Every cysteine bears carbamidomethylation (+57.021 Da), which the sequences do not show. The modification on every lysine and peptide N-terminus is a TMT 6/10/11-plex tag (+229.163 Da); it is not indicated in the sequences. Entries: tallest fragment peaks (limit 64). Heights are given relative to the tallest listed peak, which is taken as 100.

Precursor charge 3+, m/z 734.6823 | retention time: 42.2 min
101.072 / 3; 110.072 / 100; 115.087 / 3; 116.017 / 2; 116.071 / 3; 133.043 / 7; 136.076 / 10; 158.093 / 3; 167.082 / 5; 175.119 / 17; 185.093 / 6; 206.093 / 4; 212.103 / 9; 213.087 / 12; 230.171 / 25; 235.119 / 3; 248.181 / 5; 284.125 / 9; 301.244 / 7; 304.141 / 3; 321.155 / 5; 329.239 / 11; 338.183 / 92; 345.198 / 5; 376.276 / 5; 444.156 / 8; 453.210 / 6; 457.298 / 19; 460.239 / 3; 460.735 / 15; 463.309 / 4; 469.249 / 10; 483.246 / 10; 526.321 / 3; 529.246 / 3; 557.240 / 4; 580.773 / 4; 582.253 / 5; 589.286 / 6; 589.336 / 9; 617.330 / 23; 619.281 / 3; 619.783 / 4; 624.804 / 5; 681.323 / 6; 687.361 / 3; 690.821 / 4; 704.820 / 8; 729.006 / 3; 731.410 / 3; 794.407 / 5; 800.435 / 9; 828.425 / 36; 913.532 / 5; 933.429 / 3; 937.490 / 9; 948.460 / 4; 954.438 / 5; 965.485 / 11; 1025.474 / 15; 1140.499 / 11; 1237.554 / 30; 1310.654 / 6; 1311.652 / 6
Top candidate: VQCPNHPDACLVEDYR
Certainty: 99%
Runners-up: nothing close
Molecular formula: C90[13C]4H145N26[15N]O30S2
Calculated monoisotopic mass: 2201.0197 Da
Share of listed intensity explained: 85%
Protein: Transcription initiation factor IIB (GTF2B, I3JWS7)
Residues: 21-36
Observed mass: 2201.025 Da
Order not fixed by the main ion series: P4-N5
Interpreted peaks: 101.07: Imm-Q | 110.07: Imm-H | 133.04: Imm-C(cam) | 136.08: Imm-Y | 158.09: y1-NH3 | 175.12: y1 | 185.09: internal-PD-CO | 212.10: internal-PN | 213.09: internal-PD | 230.17: cleaved tag | 235.12: internal-HP | 284.13: internal-PDA | 301.24: a1 | 321.16: y2-NH3 | 329.24: b1 | 338.18: y2 | 444.16: internal-PDAC | 453.21: y3 | 457.30: b2 | 483.25: b6++ | 557.24: internal-PDACL | 580.77: b8-NH3++ | 582.25: y4 | 589.29: b8++ | 589.34: a3 | 617.33: b3 | 619.28: y10++ | 619.78: y10++ iso1 | 624.80: b9++ | 681.32: y5 | 704.82: b10++ | 729.01: parent-NH3+++ | 794.41: y6 | 800.44: a5 | 828.43: b5 | 937.49: a6 | 948.46: b6-NH3 | 954.44: y7 | 965.49: b6 | 1025.47: y8 | 1140.50: y9 | 1237.55: y10

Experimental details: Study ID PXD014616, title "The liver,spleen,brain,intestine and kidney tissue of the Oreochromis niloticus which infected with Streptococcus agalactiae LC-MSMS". Sample from Oreochromis niloticus niloticus. Protease for the digest: trypsin. Instrument = Q Exactive; fragmentation = HCD.